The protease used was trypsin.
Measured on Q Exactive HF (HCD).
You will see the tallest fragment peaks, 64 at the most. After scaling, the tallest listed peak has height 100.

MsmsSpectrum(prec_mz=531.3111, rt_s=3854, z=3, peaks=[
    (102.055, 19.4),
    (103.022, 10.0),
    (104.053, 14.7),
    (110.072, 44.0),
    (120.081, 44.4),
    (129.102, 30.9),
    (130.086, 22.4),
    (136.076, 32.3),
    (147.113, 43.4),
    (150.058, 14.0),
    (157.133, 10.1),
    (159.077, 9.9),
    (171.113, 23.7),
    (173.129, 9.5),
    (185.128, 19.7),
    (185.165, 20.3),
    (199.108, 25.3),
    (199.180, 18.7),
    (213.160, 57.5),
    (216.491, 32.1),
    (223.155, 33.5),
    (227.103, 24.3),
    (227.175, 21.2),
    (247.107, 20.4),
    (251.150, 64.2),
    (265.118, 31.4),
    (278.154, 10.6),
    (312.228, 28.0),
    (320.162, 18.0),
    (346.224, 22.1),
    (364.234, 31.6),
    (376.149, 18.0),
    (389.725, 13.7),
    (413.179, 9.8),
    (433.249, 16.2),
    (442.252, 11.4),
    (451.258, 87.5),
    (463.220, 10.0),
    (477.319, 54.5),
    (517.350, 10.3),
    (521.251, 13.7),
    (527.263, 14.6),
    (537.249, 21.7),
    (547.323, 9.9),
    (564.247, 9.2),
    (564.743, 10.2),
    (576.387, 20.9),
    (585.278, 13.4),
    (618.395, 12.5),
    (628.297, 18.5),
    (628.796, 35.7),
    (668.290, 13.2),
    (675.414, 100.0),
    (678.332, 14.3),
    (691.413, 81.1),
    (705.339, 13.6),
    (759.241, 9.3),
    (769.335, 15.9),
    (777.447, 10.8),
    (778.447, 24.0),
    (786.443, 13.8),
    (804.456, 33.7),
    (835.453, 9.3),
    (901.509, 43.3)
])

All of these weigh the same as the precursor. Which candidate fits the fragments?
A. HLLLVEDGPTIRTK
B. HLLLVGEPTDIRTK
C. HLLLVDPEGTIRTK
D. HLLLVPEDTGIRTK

Best fit: C
The number of matched b and y ions is 7 for A, 6 for B, 12 for C and 7 for D.

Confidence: 99%
Peaks accounted for: 675.414 is y6 | 451.258 is y8^2 | 691.413 is b6 | 251.150 is b2 | 213.160 is LV internal | 477.319 is b4 | 110.072 is imm. H | 147.113 is y1 | 901.509 is y8 | 804.456 is y7 | 223.155 is a2 | 364.234 is b3 | 129.102 is y1-18 | 199.108 is PE-28 internal | 227.103 is PE internal | 130.086 is y1-17 | 346.224 is b3-18 | 227.175 is LL internal | 576.387 is b5 | 185.165 is LV-28 internal | 102.055 is imm. E | 199.180 is LL-28 internal | 786.443 is y7-18 | 618.395 is y5 | 442.252 is y8-18^2 | 517.350 is y4 | 159.077 is GT internal